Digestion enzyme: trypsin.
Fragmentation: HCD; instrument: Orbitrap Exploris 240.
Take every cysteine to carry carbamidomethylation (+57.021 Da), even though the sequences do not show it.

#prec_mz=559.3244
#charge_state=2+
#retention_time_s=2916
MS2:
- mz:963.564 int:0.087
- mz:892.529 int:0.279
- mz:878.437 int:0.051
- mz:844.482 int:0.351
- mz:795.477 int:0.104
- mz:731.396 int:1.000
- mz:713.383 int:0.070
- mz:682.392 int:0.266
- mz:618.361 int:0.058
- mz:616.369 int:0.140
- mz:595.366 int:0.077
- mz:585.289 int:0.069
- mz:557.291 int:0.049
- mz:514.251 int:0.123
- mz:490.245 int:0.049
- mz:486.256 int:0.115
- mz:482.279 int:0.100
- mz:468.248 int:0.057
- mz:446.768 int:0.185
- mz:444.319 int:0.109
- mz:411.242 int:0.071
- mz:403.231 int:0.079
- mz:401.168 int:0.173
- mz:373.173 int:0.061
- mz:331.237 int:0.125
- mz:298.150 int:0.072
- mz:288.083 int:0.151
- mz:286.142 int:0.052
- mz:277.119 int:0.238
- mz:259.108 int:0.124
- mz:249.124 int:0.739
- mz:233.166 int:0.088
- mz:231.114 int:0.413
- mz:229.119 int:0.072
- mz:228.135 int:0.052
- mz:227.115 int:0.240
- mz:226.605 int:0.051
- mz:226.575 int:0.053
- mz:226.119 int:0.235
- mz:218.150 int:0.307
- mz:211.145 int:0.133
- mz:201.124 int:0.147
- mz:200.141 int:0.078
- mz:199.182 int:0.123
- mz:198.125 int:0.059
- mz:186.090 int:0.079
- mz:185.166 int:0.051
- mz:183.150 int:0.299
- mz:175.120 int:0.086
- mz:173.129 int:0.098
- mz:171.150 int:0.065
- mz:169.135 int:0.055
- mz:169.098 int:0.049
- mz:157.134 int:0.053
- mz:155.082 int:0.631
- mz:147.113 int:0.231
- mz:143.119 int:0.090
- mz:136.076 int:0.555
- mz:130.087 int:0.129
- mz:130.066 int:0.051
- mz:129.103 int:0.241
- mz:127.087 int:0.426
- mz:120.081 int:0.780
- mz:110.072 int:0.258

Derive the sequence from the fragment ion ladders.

In neutral form, the 2+ precursor at m/z 559.3244 has a mass of 1116.634 Da.

Series: y; read from: C-terminus; start: water plus a proton (19.018):
y2 227.115: +208.097 = possibly A + H (order not shown)
y3 298.150: +71.035 = A
y4 411.242: +113.092 = L/I
y5 482.279: +71.037 = A
y6 595.366: +113.087 = L/I
y7 682.392: +87.026 = S
y8 795.477: +113.085 = L/I
y9 892.529: +97.052 = P
y10 963.564: +71.035 = A
Gap between the last y ion and the whole peptide (MH+): 154.08 = possibly G + P (order not shown)

Starting from a proton (1.007), the b series reads from the N-terminus:
b2 155.082: +154.075 = possibly G + P (order not shown)
b3 226.119: +71.037 = A

Putting the steps together: <154.075>APLSLALA<208.097>. This is not a full sequence. Read L as L or I.

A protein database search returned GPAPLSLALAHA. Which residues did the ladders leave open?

- GP: calculated 154.074, observed 154.075
- HA: calculated 208.096, observed 208.097
The peptide's calculated mass is 1116.629 Da.

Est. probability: 99%
Interpreted peaks: b2 = 155.082 | a2 = 127.087 | y9 = 892.529 | y7 = 682.392 | imm H = 110.072 | y2 = 227.115 | b3 = 226.119 | y9^2 = 446.768 | y8 = 795.477 | y5 = 482.279 | y10 = 963.564 | y6 = 595.366 | y3 = 298.150 | y4 = 411.242 | a3 = 198.125 | b7-H2O = 618.361